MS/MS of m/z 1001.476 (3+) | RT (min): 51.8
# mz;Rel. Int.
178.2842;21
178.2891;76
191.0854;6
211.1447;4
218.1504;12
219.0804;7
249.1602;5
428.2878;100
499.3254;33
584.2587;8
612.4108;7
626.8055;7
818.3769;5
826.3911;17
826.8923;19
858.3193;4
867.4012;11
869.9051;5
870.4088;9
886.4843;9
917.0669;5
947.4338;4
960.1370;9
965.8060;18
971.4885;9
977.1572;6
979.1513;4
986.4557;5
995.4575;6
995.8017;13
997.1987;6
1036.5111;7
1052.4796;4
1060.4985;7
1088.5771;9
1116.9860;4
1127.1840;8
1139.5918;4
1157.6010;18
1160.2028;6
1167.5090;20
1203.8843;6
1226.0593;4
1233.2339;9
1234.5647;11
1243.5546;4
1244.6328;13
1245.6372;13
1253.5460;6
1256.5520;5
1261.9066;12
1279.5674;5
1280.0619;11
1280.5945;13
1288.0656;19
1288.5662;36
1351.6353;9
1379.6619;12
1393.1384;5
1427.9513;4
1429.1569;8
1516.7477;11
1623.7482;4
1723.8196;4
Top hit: not identified
Measured neutral mass: 3001.406 Da

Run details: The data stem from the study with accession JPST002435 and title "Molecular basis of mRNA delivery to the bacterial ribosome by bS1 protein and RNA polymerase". This sample is of Escherichia coli origin. The sample: fraction: peptide SEC fraction 7. For digestion, trypsin was used. Acquired on Orbitrap Fusion Lumos with HCD.